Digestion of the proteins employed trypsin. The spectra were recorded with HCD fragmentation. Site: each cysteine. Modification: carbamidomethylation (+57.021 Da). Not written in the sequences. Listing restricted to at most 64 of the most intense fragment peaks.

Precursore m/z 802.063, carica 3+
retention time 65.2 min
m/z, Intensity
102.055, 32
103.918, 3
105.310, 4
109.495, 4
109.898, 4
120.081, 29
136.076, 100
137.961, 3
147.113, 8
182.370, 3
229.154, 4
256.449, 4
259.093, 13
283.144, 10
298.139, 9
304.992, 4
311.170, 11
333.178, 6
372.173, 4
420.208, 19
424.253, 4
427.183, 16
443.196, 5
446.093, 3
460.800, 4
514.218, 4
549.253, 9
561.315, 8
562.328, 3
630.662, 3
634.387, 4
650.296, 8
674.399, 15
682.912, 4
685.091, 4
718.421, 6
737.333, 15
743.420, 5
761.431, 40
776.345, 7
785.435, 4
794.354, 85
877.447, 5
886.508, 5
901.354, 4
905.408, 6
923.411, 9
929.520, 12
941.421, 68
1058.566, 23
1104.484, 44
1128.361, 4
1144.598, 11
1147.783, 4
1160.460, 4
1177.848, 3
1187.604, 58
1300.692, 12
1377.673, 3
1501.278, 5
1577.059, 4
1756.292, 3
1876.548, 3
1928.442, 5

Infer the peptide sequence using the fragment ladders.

The 3+ precursor at m/z 802.063 corresponds to a neutral mass of 2403.167 Da.

y series | from C-terminus | start H2O + H+ (19.018):
y1 147.113: +128.095 = K
y 333.178: +186.065 = a gap consistent with W, or A + D, or E + G
y 420.208: +87.030 = S
y 549.253: +129.045 = E
y 650.296: +101.043 = T
y 737.333: +87.037 = S
y 794.354: +57.021 = G
y 941.421: +147.067 = F
y 1104.484: +163.063 = Y
Last y -> MH+ (whole peptide): 1299.69 = an open gap

b ladder (N-terminus first), start = proton (1.007):
b 311.170: +310.163 = an open gap
b 424.253: +113.083 = L/I
b 561.315: +137.062 = H
b 674.399: +113.084 = L/I
b 761.431: +87.032 = S
b 929.520: +168.089 = a gap consistent with A + P
b 1058.566: +129.046 = E
b 1187.604: +129.038 = E
b 1300.692: +113.088 = L/I

That gives [gap 310.163]LHLS[gap 168.089]EELYFGSTES[gap 186.065]K; these steps do not settle the rest. Read L as L or I.

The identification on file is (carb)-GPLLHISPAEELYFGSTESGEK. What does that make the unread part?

310.163: (carb)-GPL, 310.164 by calculation
168.089: PA, 168.090 by calculation
186.065: GE, 186.064 by calculation
Whole peptide: calculated 2403.159 Da, measured 2403.167.

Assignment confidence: 99%
Peak annotations: 147.113 y1 | 333.178 y3 | 420.208 y4 | 549.253 y5 | 650.296 y6 | 737.333 y7 | 794.354 y8 | 941.421 y9 | 1104.484 y10 | 311.170 b3 | 424.253 b4 | 561.315 b5 | 674.399 b6 | 761.431 b7 | 929.520 b9 | 1058.566 b10 | 1187.604 b11 | 1300.692 b12 | 776.345 y8-H2O | 923.411 y9-H2O | 743.420 b7-H2O | 259.093 EE internal | 298.139 PAE internal | 427.183 PAEE internal | 102.055 E immonium | 120.081 F immonium | 136.076 Y immonium